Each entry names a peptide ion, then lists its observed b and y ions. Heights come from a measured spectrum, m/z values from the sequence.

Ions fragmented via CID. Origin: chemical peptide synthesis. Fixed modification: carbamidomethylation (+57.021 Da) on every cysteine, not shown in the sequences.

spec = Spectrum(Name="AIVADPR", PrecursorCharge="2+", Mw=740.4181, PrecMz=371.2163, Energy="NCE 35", peaks=[
    (557.304,100,"y5"),
    (272.172,58,"y2"),
    (470.261,44,"b5"),
    (185.128,42,"b2"),
    (458.236,29,"y4"),
    (284.197,19,"b3"),
    (279.156,15,"y5++"),
    (387.199,7,"y3"),
    (355.234,7,"b4"),
    (335.698,1,"y6++"),
    (175.119,1,"y1"),
    (229.622,1,"y4++"),
    (567.314,1,"b6"),
    (670.388,1,"y6")
])

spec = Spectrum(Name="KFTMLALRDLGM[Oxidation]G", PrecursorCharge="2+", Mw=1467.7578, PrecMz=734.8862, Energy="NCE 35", peaks=[
    (697.370,100,"b12++"),
    (848.429,91,"y8"),
    (961.514,67,"y9"),
    (961.565,67,"b8"),
    (1193.602,56,"y11"),
    (777.392,52,"y7"),
    (664.308,49,"y6"),
    (1076.592,48,"b9"),
    (1189.676,37,"b10"),
    (595.342,35,"b10++"),
    (1340.670,34,"y12"),
    (621.343,33,"b5"),
    (692.380,28,"b6"),
    (1092.554,25,"y10"),
    (805.464,23,"b7"),
    (623.852,17,"b11++"),
    (508.207,16,"y5"),
    (508.259,16,"b4"),
    (538.800,14,"b9++"),
    (276.171,14,"b2"),
    (393.180,14,"y4"),
    (670.839,12,"y12++"),
    (1246.698,11,"b11"),
    (280.096,11,"y3"),
    (377.218,5,"b3"),
    (223.075,5,"y2"),
    (389.200,3,"y7++"),
    (481.260,3,"y9++"),
    (481.286,3,"b8++"),
    (403.236,2,"b7++"),
    (597.305,1,"y11++")
])

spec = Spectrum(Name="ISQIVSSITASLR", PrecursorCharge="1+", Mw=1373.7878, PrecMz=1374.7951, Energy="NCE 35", peaks=[
    (1046.620,100,"y10"),
    (747.436,67,"y7"),
    (1174.679,65,"y11"),
    (834.468,48,"y8"),
    (541.334,47,"b5"),
    (1261.711,42,"y12"),
    (933.536,35,"y9"),
    (547.320,32,"y5"),
    (660.404,27,"y6"),
    (442.266,27,"b4"),
    (929.530,19,"b9"),
    (828.483,16,"b8"),
    (1000.567,15,"b10"),
    (1200.683,11,"b12"),
    (715.398,8,"b7"),
    (446.272,7,"y4"),
    (628.366,7,"b6")
])

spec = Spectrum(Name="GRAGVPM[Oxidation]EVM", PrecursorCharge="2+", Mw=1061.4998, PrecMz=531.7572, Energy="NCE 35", peaks=[
    (457.232,100,"b9++"),
    (441.257,40,"b5"),
    (622.258,34,"y5"),
    (407.697,10,"b8++"),
    (913.456,8,"b9"),
    (814.388,7,"b8"),
    (685.345,3,"b7"),
    (249.127,2,"y2"),
    (503.246,2,"y9++"),
    (849.384,1,"y8"),
    (378.169,1,"y3"),
    (214.130,1,"b2"),
    (342.188,1,"b4"),
    (538.310,1,"b6"),
    (285.167,1,"b3"),
    (721.326,1,"y6"),
    (150.058,1,"y1"),
    (525.205,1,"y4"),
    (269.658,1,"b6++"),
    (778.347,1,"y7"),
    (221.132,1,"b5++"),
    (1005.486,1,"y9")
])

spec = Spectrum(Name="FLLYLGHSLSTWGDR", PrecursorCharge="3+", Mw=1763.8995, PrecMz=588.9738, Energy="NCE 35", peaks=[
    (752.881,100,"y13++"),
    (696.339,18,"y12++"),
    (261.160,10,"b2"),
    (721.326,9,"y6"),
    (614.807,8,"y11++"),
    (522.797,7,"b9++"),
    (558.265,5,"y10++"),
    (533.247,5,"y4"),
    (347.167,5,"y3"),
    (634.294,3,"y5"),
    (374.244,3,"b3"),
    (809.423,2,"y14++"),
    (650.391,2,"b5"),
    (566.313,2,"b10++"),
    (709.877,2,"b12++"),
    (537.307,2,"b4"),
    (1044.588,2,"b9"),
    (616.837,1,"b11++"),
    (361.167,1,"y6++"),
    (317.651,1,"y5++"),
    (529.754,1,"y9++"),
    (466.255,1,"b8++"),
    (738.388,1,"b13++"),
    (1131.620,1,"b10"),
    (931.504,1,"b8"),
    (921.442,1,"y8"),
    (1232.667,1,"b11"),
    (267.127,1,"y4++"),
    (795.901,1,"b14++"),
    (422.739,1,"b7++"),
    (290.146,1,"y2"),
    (834.410,1,"y7"),
    (707.413,1,"b6"),
    (844.472,1,"b7"),
    (175.119,1,"y1"),
    (461.225,1,"y8++"),
    (1115.523,1,"y10"),
    (1058.501,1,"y9"),
    (1228.607,1,"y11"),
    (174.087,1,"y3++")
])

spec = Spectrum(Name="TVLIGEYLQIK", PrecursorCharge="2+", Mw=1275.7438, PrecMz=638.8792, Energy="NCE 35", peaks=[
    (850.467,100,"y7"),
    (1076.635,45,"y9"),
    (963.551,40,"y8"),
    (314.207,35,"b3"),
    (427.292,21,"b4"),
    (201.123,15,"b2"),
    (793.445,14,"y6"),
    (664.403,12,"y5"),
    (501.340,12,"y4"),
    (388.255,11,"y3"),
    (889.503,10,"b8"),
    (1130.646,8,"b10"),
    (776.419,7,"b7"),
    (1017.562,7,"b9"),
    (613.356,5,"b6"),
    (260.197,4,"y2"),
    (484.313,3,"b5"),
    (425.737,1,"y7++"),
    (397.226,1,"y6++"),
    (1175.703,1,"y10")
])

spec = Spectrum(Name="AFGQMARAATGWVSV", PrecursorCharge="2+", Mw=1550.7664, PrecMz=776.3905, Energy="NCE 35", peaks=[
    (674.335,100,"b13++"),
    (717.851,59,"b14++"),
    (624.801,34,"b12++"),
    (904.446,26,"b9"),
    (1248.594,26,"b12"),
    (1062.515,19,"b11"),
    (1005.493,18,"b10"),
    (719.372,15,"y7"),
    (648.335,14,"y6"),
    (667.338,10,"y13++"),
    (638.827,9,"y12++"),
    (1347.663,9,"b13"),
    (304.187,8,"y3"),
    (762.372,8,"b7"),
    (740.872,8,"y14++"),
    (833.409,6,"b8"),
    (490.266,5,"y4"),
    (547.287,5,"y5"),
    (606.270,5,"b6"),
    (946.510,4,"y9"),
    (1017.548,4,"y10"),
    (417.208,4,"b8++"),
    (1148.588,3,"y11"),
    (503.250,3,"b10++"),
    (404.193,3,"b4"),
    (535.233,2,"b5"),
    (452.727,1,"b9++"),
    (790.409,1,"y8"),
    (276.134,1,"b3"),
    (1276.647,1,"y12"),
    (1333.668,1,"y13"),
    (219.113,1,"b2")
])

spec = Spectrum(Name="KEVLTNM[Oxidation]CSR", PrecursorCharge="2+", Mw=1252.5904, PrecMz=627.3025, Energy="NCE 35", peaks=[
    (784.308,100,"y6"),
    (897.392,89,"y7"),
    (996.460,77,"y8"),
    (1125.503,71,"y9"),
    (683.260,47,"y5"),
    (470.297,24,"b4"),
    (569.217,22,"y4"),
    (258.145,18,"b2"),
    (357.213,17,"b3"),
    (571.345,14,"b5"),
    (449.199,10,"y7++"),
    (563.255,10,"y9++"),
    (422.182,9,"y3"),
    (262.151,5,"y2"),
    (685.388,5,"b6"),
    (392.657,4,"y6++"),
    (1079.486,4,"b9"),
    (832.423,4,"b7"),
    (992.454,3,"b8"),
    (540.247,3,"b9++"),
    (498.734,3,"y8++"),
    (342.134,2,"y5++"),
    (343.198,1,"b6++"),
    (496.731,1,"b8++"),
    (286.176,1,"b5++"),
    (416.715,1,"b7++")
])

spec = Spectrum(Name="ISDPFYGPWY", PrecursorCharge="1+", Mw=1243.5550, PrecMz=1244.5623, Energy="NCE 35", peaks=[
    (929.419,100,"y7"),
    (1063.488,83,"b9"),
    (780.356,56,"b7"),
    (685.298,44,"y5"),
    (723.335,42,"b6"),
    (522.235,27,"y4"),
    (1044.446,25,"y8"),
    (465.213,23,"y3"),
    (877.409,4,"b8"),
    (832.366,3,"y6"),
    (368.160,2,"y2"),
    (560.271,2,"b5"),
    (1131.478,2,"y9"),
    (413.203,1,"b4")
])